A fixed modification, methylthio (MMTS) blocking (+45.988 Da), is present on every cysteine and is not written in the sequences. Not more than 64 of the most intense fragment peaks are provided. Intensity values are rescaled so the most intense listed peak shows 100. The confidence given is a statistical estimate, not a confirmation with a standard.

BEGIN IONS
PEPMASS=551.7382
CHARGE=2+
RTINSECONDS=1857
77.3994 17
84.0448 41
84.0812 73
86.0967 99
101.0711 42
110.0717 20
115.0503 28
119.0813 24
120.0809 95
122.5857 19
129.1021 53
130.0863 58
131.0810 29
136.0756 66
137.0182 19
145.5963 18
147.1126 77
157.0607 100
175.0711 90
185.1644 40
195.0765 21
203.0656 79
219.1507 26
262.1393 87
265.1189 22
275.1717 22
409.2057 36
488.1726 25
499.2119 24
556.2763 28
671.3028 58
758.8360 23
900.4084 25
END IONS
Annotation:
147.1126: y1
262.1393: y2
409.2057: y3
556.2763: y4
671.3028: y5
900.4084: y7
203.0656: b2
129.1021: y1-H2O
130.0863: y1-NH3
499.2119: y8-H2O²⁺
175.0711: a2
84.0448: Q-NH3 immonium
84.0812: K-NH3 immonium
101.0711: Q immonium
120.0809: F immonium
ID: SDTQDFFDK
P(correct): 0.99
Modifications: none; Calculated monoisotopic mass: 1101.4615 Da; Matched intensity: 58%; From protein: Uncharacterized protein LOC103508110 isoform X1 (LOC103508110, A0A3Q0IR07); Organism: Diaphorina citri; Neutral mass: 1101.462 Da; Stretches of unproven order: S1-D2, T3-Q4

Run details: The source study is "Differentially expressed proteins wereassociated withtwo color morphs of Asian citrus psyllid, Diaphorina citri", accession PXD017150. Sample organism: Diaphorina citri. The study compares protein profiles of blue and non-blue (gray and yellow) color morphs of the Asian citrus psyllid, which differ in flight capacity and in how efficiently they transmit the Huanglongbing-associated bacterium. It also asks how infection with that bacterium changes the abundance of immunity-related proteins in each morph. Cleavage enzyme: trypsin. Analysis was carried out on Q Exactive.